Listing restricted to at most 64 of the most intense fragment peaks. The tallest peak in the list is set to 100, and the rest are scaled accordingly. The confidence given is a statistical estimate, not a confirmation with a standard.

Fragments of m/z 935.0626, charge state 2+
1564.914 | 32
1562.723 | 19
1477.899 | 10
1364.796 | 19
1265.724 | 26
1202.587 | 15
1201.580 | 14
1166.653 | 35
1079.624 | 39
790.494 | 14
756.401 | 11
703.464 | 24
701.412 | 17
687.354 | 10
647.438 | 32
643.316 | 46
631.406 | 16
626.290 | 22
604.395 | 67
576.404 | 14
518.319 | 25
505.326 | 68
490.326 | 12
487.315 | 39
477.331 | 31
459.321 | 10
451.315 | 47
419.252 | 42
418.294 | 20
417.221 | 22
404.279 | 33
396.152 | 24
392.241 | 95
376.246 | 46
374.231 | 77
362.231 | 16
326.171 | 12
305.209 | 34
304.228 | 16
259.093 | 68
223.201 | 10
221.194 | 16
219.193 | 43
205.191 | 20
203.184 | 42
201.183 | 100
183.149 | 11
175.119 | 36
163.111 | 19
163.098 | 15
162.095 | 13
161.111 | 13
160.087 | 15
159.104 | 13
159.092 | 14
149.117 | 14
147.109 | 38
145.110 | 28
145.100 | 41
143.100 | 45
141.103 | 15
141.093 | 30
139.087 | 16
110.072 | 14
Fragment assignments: 175.119 = y1 +R; 417.221 = y3 +NQ; 643.316 = y5 +PE; 756.401 = y6 +I; 1079.624 = y9 +PIL; 1166.653 = y10 +S; 1265.724 = y11 +V; 1364.796 = y12 +V; 392.241 = b1 +(+304.21)-S; 505.326 = b2 +I; 604.395 = b3 +V; 703.464 = b4 +V; 790.494 = b5 +S; 626.290 = y5-NH3; 487.315 = b2-H2O; 477.331 = a2; 576.404 = a3
Putative peptide: (+304.21)-SIVVSPILIPENQR, probability 99%
Chemical formula: C77[13C]7H145N22[15N]O24
Monoisotopic mass: 1868.1038 Da
Cleavages seen: 9 of 13
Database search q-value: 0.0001

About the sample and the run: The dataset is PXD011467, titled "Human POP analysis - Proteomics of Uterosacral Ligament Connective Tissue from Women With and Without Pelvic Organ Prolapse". The sample material stems from Homo sapiens. Conditions of this sample: material: uterosacral ligament connective tissue. Proteolysis: trypsin. Which instrument? Q Exactive.